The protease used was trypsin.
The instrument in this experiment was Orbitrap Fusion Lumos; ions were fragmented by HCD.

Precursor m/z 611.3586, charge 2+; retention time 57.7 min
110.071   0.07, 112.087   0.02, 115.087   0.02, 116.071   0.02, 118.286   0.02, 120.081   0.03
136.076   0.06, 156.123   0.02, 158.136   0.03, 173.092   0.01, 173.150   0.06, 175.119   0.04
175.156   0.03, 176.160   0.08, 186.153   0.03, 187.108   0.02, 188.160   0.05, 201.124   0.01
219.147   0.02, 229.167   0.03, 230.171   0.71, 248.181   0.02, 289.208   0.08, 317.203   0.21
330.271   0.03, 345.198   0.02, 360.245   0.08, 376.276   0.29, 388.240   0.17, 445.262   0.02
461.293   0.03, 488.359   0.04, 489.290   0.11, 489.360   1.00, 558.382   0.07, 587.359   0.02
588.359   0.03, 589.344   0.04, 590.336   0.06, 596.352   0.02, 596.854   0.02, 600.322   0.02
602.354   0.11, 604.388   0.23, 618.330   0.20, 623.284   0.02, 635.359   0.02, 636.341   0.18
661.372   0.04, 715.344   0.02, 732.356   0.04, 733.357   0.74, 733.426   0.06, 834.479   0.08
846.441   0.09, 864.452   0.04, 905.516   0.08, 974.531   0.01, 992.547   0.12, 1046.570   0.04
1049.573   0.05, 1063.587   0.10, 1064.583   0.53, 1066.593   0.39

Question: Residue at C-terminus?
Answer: The residue is lysine (K).

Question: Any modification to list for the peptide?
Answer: Yes; a TMT 6/10/11-plex tag on the N-terminus, deamidation on N5 and a TMT 6/10/11-plex tag on K7.

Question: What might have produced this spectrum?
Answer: {"[TMT6plex]-SATEN[Deamidated]LK[TMT6plex]": "99%"}

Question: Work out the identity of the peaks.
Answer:
| m/z | ion |
|---|---|
| 489.360 | y2 |
| 733.357 | b5 |
| 230.171 | whole tag |
| 376.276 | y1 |
| 604.388 | y3 |
| 317.203 | b1 |
| 618.330 | b4 |
| 388.240 | b2 |
| 489.290 | b3 |
| 602.354 | precursor-H2O++ |
| 846.441 | b6 |
| 834.479 | y5 |
| 905.516 | y6 |
| 360.245 | a2 |
| 289.208 | a1 |
| 590.336 | a4 |
| 733.426 | y4 |
| 461.293 | a3 |
| 587.359 | y3-NH3 |
| 715.344 | b5-H2O |
| 600.322 | b4-H2O |
| 173.092 | int. AT |

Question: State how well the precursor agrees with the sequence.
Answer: Calculation gives m/z 611.3582, hence an error of +0.7 ppm.

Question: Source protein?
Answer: D-fructose 1,6-bisphosphatase class 2/sedoheptulose 1,7-bisphosphatase (Synpcc7942_0505, Q31QY2), residues 150 to 156.

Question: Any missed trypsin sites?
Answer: None present.